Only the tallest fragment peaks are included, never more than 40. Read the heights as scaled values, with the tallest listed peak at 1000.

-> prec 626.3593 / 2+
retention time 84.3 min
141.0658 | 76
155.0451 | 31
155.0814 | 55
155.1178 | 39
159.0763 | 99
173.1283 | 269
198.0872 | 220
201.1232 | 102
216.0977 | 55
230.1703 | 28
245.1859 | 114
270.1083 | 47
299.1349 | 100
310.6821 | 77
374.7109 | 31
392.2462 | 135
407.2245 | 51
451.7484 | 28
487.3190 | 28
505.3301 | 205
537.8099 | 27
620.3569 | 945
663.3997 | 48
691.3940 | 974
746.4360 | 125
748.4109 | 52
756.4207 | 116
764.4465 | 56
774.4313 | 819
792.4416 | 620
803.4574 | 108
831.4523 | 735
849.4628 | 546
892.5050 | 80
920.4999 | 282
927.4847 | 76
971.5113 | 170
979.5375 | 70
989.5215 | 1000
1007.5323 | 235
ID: (+304.21)-SLDATGASIL
Posterior probability: 99%
Also possible: none found
Molecular formula: C48[13C]7H95N11[15N]2O19; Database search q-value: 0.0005; Order taken from the database: none
Assigned peaks: 245.1859 -> y2 +IL, 392.2462 -> b1 +(+304.21)-S, 505.3301 -> b2 +L, 620.3569 -> b3 +D, 691.3940 -> b4 +A, 792.4416 -> b5 +T, 849.4628 -> b6 +G, 920.4999 -> b7 +A, 1007.5323 -> b8 +S, 487.3190 -> b2-H2O, 774.4313 -> b5-H2O, 831.4523 -> b6-H2O, 989.5215 -> b8-H2O, 663.3997 -> a4, 764.4465 -> a5, 892.5050 -> a7, 979.5375 -> a8, 141.0658 -> internal TG-H2O, 159.0763 -> internal TG, 173.1283 -> internal SI-CO, 198.0872 -> internal GAS-H2O, 201.1232 -> internal SI, 216.0977 -> internal GAS

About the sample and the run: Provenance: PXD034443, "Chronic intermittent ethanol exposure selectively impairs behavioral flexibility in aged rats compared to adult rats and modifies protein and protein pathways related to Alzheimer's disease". In terms of species, the sample is from Rattus norvegicus. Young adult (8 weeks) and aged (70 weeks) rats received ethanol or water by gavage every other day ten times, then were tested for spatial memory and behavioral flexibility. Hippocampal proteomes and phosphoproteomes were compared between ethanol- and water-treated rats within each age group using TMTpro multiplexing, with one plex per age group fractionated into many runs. Recorded for this sample: material: hippocampus; time: young adult (8 weeks old at start); tmt mix: ethanol gavage and water gavage rats; fraction: 23. Digestion enzyme: trypsin. Instrument used: Q Exactive HF.